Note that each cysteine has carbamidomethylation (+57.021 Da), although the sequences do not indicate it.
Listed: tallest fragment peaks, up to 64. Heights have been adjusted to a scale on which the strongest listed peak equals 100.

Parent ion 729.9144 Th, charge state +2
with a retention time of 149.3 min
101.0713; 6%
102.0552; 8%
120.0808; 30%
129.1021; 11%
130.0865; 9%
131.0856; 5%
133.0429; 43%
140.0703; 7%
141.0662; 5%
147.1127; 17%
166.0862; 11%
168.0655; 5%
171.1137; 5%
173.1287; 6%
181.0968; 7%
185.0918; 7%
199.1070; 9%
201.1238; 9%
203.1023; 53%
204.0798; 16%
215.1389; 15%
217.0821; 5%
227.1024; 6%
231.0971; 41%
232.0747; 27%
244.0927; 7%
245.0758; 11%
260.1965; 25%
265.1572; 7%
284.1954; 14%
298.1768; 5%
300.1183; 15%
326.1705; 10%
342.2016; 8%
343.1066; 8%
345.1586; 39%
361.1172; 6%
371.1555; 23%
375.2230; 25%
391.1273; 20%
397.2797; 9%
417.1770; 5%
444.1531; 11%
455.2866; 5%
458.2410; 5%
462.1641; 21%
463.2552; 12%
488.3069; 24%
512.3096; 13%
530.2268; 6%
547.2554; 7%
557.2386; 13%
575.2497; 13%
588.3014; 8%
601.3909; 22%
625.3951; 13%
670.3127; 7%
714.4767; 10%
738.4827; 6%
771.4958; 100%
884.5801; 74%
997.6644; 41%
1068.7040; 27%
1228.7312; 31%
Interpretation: TECALLGLLLDLK
How sure: high, 99%
Chemical formula: C65H115N15O20S
Monoisotopic mass: 1457.8164 Da
Precursor error: -1.4 ppm
Share of listed intensity explained: 74%
Protein: Plasma membrane calcium-transporting ATPase 1 (ATP2B1, P20020)
Protein positions: 545-557
Organism: Homo sapiens
Observed mass: 1457.814 Da
Order taken from the database: T1-E2
Explained peaks:
147.1127 → y1 +K
260.1965 → y2 +L
375.2230 → y3 +D
488.3069 → y4 +L
601.3909 → y5 +L
714.4767 → y6 +L
771.4958 → y7 +G
884.5801 → y8 +L
997.6644 → y9 +L
1068.7040 → y10 +A
1228.7312 → y11 +C
231.0971 → b2 +TE
391.1273 → b3 +C
462.1641 → b4 +A
575.2497 → b5 +L
129.1021 → y1-H2O
130.0865 → y1-NH3
444.1531 → b4-H2O
557.2386 → b5-H2O
203.1023 → a2
547.2554 → a5
171.1137 → internal-LG
204.0798 → internal-CA-CO
232.0747 → internal-CA
284.1954 → internal-LLG
342.2016 → internal-LLD
343.1066 → internal-ECA-H2O
345.1586 → internal-CAL
361.1172 → internal-ECA
397.2797 → internal-LLGL
455.2866 → internal-LLLD
458.2410 → internal-CALL
102.0552 → immonium E
133.0429 → immonium C(cam)

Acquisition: The material is from Homo sapiens. Recorded for this sample: material: brain; extract: sarkosyl-insoluble fraction; method: label-free LC-MS/MS, Q Exactive Plus. Digest: trypsin. These are HCD spectra.